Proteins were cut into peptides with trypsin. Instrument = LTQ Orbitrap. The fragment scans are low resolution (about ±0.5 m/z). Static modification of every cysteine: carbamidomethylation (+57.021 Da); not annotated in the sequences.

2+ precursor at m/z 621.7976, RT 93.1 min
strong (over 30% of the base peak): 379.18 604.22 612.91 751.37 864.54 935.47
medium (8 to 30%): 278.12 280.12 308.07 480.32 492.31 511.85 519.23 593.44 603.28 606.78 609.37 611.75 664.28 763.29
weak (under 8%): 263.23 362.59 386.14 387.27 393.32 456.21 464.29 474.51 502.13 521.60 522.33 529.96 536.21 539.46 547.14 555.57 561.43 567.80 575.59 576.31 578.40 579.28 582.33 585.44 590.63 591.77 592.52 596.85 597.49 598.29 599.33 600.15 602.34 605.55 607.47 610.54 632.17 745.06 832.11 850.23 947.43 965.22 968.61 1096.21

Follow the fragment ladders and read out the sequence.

Precursor m/z = 621.7976, charge = 2+, neutral mass = 1241.581 Da.

Reading from the C-terminal end, the y series starts at water plus a proton (19.018):
y2 278.12: +259.10 = perhaps C(+57.02) + V, or K/Q + M (order unknown)
y3 393.32: +115.20 = D
y4 480.32: +87.00 = S
y5 593.44: +113.12 = L/I
y6 664.28: +70.84 = A
y7 751.37: +87.09 = S
y8 864.54: +113.17 = L/I
y9 935.47: +70.93 = A
Between the last y ion and the whole peptide (MH+): 307.12 = perhaps C(+57.02) + F, or C(+57.02) + M(+15.99) (order unknown)

b-ion ladder, read starting at the N-terminus, from a single proton (1.007):
b2 308.07: +307.06 = perhaps C(+57.02) + F, or C(+57.02) + M(+15.99) (order unknown)
b3 379.18: +71.11 = A
b4 492.31: +113.13 = L/I
b? 763.29: +270.98 = perhaps D + R (order unknown)

What the steps support is [gap 307.06]ALSALSD[gap 259.10]; they leave the rest open. L is written for L/I.

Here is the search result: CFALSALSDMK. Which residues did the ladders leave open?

The gap of 307.06 is C[Carbamidomethyl]F, calculated 307.099.
The gap of 259.10 is MK, calculated 259.135.
The whole peptide comes to 1241.578 Da, against 1241.581 measured.

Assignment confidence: 0.99
Annotation: y2 (278.12) | a2 (280.12) | b2 (308.07) | b3 (379.18) | y3 (393.32) | a4 (464.29) | y4 (480.32) | b4 (492.31) | y5-NH3 (576.31) | y5 (593.44) | precursor-H2O++ (612.91) | y6 (664.28) | y7 (751.37) | b7 (763.29) | y8 (864.54) | y9 (935.47) | b9-H2O (947.43)